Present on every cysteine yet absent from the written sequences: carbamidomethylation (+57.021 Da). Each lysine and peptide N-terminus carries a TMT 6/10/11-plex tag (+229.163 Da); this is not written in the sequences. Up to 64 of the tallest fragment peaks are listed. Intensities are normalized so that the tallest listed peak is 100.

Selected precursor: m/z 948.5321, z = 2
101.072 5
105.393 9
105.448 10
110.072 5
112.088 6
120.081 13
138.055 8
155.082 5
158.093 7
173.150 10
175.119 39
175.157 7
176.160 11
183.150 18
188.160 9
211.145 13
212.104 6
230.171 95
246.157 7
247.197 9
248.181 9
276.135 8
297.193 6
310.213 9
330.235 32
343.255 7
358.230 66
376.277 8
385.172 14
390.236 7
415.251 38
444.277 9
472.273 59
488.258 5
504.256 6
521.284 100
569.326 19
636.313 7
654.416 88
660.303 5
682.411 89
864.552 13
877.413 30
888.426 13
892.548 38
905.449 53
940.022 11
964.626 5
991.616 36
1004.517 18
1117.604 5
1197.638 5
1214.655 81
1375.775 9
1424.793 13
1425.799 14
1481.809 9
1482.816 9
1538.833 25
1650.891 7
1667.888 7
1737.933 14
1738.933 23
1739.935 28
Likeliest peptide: QGGPIPIVPTADFQAR (prob. 99%)
Matched intensity: 83%
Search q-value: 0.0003
From protein: glutamate dehydrogenase [NAD(P)(+)] (glud1b, A0A669F794)
Precursor neutral mass: 1895.050 Da
Order not shown by the fragments: P9-A11, F13-Q14
Fragment matches:
101.072 5 imm(Q)
105.393 9 ?
105.448 10 ?
110.072 5 ?
112.088 6 imm(R-17)
120.081 13 imm(F)
138.055 8 ?
155.082 5 int(GP)
158.093 7 y1-17
173.150 10 ?
175.119 39 y1
175.157 7 ?
176.160 11 ?
183.150 18 int(PI-28)
188.160 9 ?
211.145 13 int(PI)
212.104 6 int(GGP)
230.171 95 tag ion
246.157 7 y2
247.197 9 ?
248.181 9 ?
276.135 8 int(FQ)
297.193 6 ?
310.213 9 int(PIV)
330.235 32 a1
343.255 7 ?
358.230 66 b1
376.277 8 ?
385.172 14 int(PTAD)
390.236 7 ?
415.251 38 b2
444.277 9 a3
472.273 59 b3
488.258 5 ?
504.256 6 y4-17
521.284 100 y4
569.326 19 b4
636.313 7 y5
654.416 88 a5
660.303 5 int(PTADFQ)
682.411 89 b5
864.552 13 a7
877.413 30 ?
888.426 13 y8-17
892.548 38 b7
905.449 53 y8
940.022 11 precursor-17^2
964.626 5 ?
991.616 36 b8
1004.517 18 y9
1117.604 5 y10
1197.638 5 y11-17
1214.655 81 y11
1375.775 9 b12
1424.793 13 y13
1425.799 14 y13 iso1
1481.809 9 y14
1482.816 9 y14 iso1
1538.833 25 y15
1650.891 7 ?
1667.888 7 ?
1737.933 14 ?
1738.933 23 ?
1739.935 28 ?

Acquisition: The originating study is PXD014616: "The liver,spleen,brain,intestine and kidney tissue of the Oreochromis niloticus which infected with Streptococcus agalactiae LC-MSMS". Taxonomy: Oreochromis niloticus niloticus. Sample details: fraction: 5. Protein cleavage by trypsin. Instrument: Q Exactive, HCD.